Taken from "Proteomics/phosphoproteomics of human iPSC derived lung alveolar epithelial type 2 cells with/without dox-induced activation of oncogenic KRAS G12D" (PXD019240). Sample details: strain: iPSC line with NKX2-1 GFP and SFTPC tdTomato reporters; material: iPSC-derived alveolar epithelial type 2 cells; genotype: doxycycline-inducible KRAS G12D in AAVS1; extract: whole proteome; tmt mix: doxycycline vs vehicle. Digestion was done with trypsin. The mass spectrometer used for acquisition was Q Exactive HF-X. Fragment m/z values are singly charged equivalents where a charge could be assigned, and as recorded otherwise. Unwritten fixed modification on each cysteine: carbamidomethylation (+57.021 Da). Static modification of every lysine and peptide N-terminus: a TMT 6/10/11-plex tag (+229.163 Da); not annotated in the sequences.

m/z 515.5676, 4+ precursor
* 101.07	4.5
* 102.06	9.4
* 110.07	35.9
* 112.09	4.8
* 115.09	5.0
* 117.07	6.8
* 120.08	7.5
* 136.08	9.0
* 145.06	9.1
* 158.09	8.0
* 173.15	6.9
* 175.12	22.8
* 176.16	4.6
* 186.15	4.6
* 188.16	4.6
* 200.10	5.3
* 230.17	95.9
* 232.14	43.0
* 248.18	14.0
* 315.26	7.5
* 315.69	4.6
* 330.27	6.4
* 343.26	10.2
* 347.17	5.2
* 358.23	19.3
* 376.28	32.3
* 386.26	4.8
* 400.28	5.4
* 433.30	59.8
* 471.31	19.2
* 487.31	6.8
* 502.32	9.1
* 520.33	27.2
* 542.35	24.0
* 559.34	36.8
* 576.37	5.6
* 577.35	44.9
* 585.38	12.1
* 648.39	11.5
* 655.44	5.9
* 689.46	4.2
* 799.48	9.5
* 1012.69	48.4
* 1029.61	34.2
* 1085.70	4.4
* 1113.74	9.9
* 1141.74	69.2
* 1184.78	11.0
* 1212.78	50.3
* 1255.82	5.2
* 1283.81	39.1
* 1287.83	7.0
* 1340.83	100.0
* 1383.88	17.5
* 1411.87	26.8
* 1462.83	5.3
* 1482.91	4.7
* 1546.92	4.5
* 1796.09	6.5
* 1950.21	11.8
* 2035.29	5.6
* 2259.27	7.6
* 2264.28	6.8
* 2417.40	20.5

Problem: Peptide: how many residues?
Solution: 15 residues long.

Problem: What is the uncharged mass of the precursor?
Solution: Computed: 2058.241 Da. Method: (m/z − 1.00728) × 4.

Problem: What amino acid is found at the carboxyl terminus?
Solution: K (lysine).

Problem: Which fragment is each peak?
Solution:
y1	376.28
y2	433.30
y3	520.33
y4	577.35
y5	648.39
b1	358.23
b2	471.31
b3	542.35
b4	655.44
b5	1012.69
b6	1141.74
b7	1212.78
b8	1283.81
b9	1340.83
b10	1411.87
b11	1482.91
y3-H2O	502.32
y4-H2O	559.34
y5-H2O²⁺	315.69
a6	1113.74
a7	1184.78
a8	1255.82
a10	1383.88
int GS-CO	117.07
int GS	145.06
int AAG	200.10
int KE	487.31
Imm-Q	101.07
Imm-E	102.06
cleaved tag	230.17

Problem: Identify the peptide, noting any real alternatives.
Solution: {"QLALKEAAGAAGSGK": "99%"}

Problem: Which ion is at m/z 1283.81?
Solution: m/z 1283.81 represents b8, namely the first 8 residues (QLALKEAA), charge 1+.

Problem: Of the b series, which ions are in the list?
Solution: b1, b2, b3, b4, b5, b6, b7, b8, b9, b10 and b11.

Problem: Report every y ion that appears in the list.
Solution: y1, y2, y3, y4 and y5.

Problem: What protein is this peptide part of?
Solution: Hepatocyte nuclear factor 3-beta (FOXA2, Q9Y261), residues 260 to 274.